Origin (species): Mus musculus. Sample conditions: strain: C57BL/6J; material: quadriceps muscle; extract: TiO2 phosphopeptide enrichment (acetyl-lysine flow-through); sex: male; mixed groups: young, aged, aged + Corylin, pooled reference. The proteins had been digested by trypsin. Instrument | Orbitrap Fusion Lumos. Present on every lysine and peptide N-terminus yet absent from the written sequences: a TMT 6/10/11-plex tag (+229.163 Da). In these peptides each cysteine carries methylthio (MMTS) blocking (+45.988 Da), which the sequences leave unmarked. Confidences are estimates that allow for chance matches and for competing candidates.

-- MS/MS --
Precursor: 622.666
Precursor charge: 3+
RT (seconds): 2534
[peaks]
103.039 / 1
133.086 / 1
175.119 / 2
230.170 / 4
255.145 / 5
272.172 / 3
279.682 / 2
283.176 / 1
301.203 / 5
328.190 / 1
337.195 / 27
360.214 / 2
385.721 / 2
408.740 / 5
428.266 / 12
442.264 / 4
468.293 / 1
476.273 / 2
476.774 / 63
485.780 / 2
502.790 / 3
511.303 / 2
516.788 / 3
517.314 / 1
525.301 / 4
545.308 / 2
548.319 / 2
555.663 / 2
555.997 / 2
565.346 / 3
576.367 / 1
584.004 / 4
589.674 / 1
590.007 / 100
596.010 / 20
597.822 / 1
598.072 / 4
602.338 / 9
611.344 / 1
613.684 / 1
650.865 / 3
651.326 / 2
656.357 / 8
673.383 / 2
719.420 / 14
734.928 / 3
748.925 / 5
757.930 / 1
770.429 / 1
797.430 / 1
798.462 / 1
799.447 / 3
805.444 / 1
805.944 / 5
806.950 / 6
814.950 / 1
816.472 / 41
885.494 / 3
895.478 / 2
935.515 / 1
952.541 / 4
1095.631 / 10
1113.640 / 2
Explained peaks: y1 +R at 175.119 | y2 +P at 272.172 | y4 +PV at 468.293 | y5 +P at 565.346 | y5(2+) at 283.176 | y7 +PG at 719.420 | y7(2+) at 360.214 | y8 +P at 816.472 | y8(2+) at 408.740 | b3(2+) +TAR at 279.682 | b4 +D at 673.383 | b4(2+) at 337.195 | b5 +P at 770.429 | b5(2+) at 385.721 | b6(2+) +I at 442.264 | b10(2+) at 651.326 | y2-17 at 255.145 | y5-17 at 548.319 | y8-17 at 799.447 | y9-98 at 885.494 | y11-98 at 1095.631 | b4-17 at 656.357 | b4-18(2+) at 328.190 | b7-98 at 952.541 | b7-98(2+) at 476.774 | b8-98(2+) at 525.301 | b10-98(2+) at 602.338 | b11-98(2+) at 650.865 | b13-98(2+) at 748.925 | p-98(3+) at 590.007 | internal PPGPPV at 545.308 | tag ion at 230.170
Candidate: TARDPIS(ph)PPGPPVPR
Certainty: very high, 99%
Matched intensity: 78%
Bonds covered: 10 of 14
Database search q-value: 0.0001
From protein: Titin (Ttn, A2ASS6)
Protein positions: 16784-16798
Measured neutral mass: 1864.976 Da